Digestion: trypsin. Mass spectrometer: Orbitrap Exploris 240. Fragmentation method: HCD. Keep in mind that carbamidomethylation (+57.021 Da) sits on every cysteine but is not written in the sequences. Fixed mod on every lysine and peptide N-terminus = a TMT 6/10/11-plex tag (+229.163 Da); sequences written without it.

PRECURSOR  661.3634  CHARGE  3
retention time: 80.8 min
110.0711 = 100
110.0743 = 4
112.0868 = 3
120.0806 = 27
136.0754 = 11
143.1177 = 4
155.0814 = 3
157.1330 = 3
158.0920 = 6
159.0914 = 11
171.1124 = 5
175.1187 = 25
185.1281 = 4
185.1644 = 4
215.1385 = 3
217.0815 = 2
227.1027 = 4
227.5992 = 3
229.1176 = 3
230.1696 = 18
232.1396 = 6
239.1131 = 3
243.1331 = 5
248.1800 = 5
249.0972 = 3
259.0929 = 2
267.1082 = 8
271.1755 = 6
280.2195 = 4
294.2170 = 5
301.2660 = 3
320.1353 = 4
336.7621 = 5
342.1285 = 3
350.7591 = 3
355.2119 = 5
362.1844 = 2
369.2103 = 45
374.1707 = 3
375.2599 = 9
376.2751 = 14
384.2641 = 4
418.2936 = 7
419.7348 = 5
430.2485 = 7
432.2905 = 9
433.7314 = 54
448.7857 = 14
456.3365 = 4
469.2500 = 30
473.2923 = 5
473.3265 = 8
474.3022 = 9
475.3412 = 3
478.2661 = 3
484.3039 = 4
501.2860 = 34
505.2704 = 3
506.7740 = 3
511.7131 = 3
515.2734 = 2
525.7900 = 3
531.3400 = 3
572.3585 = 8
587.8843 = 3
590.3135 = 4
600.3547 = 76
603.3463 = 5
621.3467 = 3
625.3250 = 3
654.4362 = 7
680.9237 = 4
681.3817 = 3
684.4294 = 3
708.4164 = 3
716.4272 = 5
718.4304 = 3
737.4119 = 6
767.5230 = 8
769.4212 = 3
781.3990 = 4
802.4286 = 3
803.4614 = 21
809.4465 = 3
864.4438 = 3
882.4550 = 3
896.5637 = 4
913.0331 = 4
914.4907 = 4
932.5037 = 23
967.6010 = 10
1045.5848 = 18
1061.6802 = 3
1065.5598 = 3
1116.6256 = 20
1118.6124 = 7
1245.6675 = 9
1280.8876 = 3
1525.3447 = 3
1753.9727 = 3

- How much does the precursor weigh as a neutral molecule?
  Neutral mass: 1981.068 Da; formula: (m/z − 1.00728) × 3.

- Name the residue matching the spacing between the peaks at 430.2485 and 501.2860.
  Taking the difference yields 71.0375, in agreement with alanine (A), residue mass 71.0371.

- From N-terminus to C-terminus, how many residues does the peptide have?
  Number of residues: 16.

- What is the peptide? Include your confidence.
  * AEAVHEALESLESVLR, probability 99%

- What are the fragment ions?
  imm. H (110.0711); imm. R-NH3 (112.0868); int(AV-CO) (143.1177); int(AL-CO) (157.1330); y1-NH3 (158.0920); int(AV) (171.1124); y1 (175.1187); int(AL) (185.1281); int(LE-CO) (215.1385); int(ES) (217.0815); whole tag (230.1696); int(HE-CO) (239.1131); int(LE) (243.1331); int(HE-H2O) (249.0972); int(HE) (267.1082); y2-NH3 (271.1755); b5^2+ (369.2103); b2 (430.2485); b6^2+ (433.7314); b7^2+ (469.2500); a3 (473.2923); y4 (474.3022); b3 (501.2860); b8^2+ (525.7900); a4 (572.3585); b9^2+ (590.3135); b4 (600.3547); y5 (603.3463); y6 (716.4272); b5 (737.4119); y7 (803.4614); y8-H2O (914.4907); y8 (932.5037); y9 (1045.5848); y10 (1116.6256); y11 (1245.6675)

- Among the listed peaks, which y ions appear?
  y1, y4, y5, y6, y7, y8, y9, y10 and y11.

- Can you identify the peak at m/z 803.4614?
  For m/z 803.4614, the assignment is y7: the last 7 residues (SLESVLR), charge 1+.

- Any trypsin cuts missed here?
  The peptide contains none.

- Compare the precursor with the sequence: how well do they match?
  Theory gives m/z 661.3634; the error is then 0.0 ppm.